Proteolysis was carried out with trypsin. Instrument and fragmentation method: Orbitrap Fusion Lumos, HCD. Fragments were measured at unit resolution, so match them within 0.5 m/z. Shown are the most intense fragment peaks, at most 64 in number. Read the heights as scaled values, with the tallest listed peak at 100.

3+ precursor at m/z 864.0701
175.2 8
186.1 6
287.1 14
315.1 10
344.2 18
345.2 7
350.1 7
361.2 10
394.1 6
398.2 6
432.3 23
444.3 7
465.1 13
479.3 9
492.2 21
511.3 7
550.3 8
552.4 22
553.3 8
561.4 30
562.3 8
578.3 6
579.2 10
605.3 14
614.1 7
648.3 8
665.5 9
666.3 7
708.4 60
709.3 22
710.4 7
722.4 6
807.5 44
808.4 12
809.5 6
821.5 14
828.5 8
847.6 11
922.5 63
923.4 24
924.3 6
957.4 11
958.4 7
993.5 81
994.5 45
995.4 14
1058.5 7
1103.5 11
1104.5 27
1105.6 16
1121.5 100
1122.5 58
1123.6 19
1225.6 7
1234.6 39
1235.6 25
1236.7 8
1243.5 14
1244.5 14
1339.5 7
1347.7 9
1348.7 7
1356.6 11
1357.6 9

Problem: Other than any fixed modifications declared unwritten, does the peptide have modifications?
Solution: No, none to report.

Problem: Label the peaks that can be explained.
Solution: 1121.5 y10, 993.5 y9, 922.5 y8, 708.4 y6, 1122.5 y10 13C, 994.5 y9 13C, 807.5 y7, 1234.6 y11, 561.4 y5, 1104.5 y10-NH3, 1235.6 y11 13C, 923.4 y8 13C, 432.3 y4, 709.3 y6 13C, 344.2 b3, 1105.6 y10-NH3 13C, 287.1 y2-NH3, 1243.5 b11, 808.4 y7 13C, 957.4 b8, 1356.6 b12, 1103.5 y10-H2O, 361.2 y3, 479.3 b8^2+ or a4, 665.5 y12-H2O^2+ or b6, 1357.6 b12 13C, 1347.7 y12, 562.3 y5 13C, 175.2 y1, 828.5 b7, 550.3 a5, 648.3 b6-NH3, 958.4 b8 13C, 1348.7 y12 13C, 1339.5 b12-NH3, 1225.6 b11-H2O, 1058.5 b9, 578.3 b5

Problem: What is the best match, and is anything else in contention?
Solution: LDDYASYETGQLIQADVFEAGER (99%)

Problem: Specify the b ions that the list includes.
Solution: b3, b5, b7, b8, b9, b11 and b12.